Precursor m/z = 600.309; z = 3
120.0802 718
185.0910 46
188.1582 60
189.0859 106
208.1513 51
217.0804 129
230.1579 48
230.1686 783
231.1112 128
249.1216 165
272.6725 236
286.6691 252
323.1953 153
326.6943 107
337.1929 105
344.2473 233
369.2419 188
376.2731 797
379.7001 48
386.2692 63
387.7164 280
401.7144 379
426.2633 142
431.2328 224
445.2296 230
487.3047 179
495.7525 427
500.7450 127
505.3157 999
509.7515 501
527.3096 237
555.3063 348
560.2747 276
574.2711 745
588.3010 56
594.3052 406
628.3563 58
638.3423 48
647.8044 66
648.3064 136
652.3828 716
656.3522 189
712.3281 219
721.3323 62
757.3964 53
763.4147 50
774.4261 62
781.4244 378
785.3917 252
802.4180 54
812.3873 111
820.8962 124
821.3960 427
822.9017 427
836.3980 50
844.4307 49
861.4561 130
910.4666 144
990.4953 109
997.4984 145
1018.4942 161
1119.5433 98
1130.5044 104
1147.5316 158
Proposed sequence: [+229.1629]-RGETESEEFEK[+229.1629]
Confidence: very strong
Other possibilities: none in contention
PTMs: a TMT 6/10/11-plex tag on the N-terminus and a TMT 6/10/11-plex tag on K11; Monoisotopic mass: 1797.9151 Da; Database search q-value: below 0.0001; Protein match: Non-muscle caldesmon (Cald1, Q62736); Location: 282-292; Protein's organism: Rattus norvegicus; Measured neutral mass: 1797.905 Da; Residues whose order the peaks leave open: G2-E3
Ions assigned: [(505.3157, "y_2+"), (376.2731, "y_1+"), (230.1686, "tag ion"), (574.2711, "b_8++"), (120.0802, "imm. F"), (652.3828, "y_3+"), (509.7515, "b_7++"), (594.3052, "precursor-H2O+++"), (401.7144, "b_5++"), (781.4244, "y_4+"), (555.3063, "b_3-NH3+"), (785.3917, "b_5-NH3+"), (286.6691, "b_3++"), (445.2296, "b_6++"), (712.3281, "b_10++"), (656.3522, "b_4-NH3+"), (487.3047, "y_2-H2O+"), (1018.4942, "b_7+"), (1147.5316, "b_8+"), (997.4984, "y_6+"), (910.4666, "y_5+"), (426.2633, "b_2-NH3+"), (217.0804, "internal ES"), (500.7450, "b_7-H2O++"), (990.4953, "a_7+"), (326.6943, "y_3++"), (189.0859, "internal ES-CO"), (337.1929, "b_4++"), (1130.5044, "b_8-NH3+"), (1119.5433, "a_8+"), (647.8044, "b_9++"), (386.2692, "b_1+"), (774.4261, "a_5+"), (802.4180, "b_5+"), (763.4147, "y_4-H2O+")]

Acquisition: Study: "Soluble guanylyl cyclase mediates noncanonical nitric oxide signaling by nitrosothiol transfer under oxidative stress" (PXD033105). Organisms in this study: Mus musculus and Rattus norvegicus. Protease used: trypsin. The instrument in this experiment was Q Exactive HF.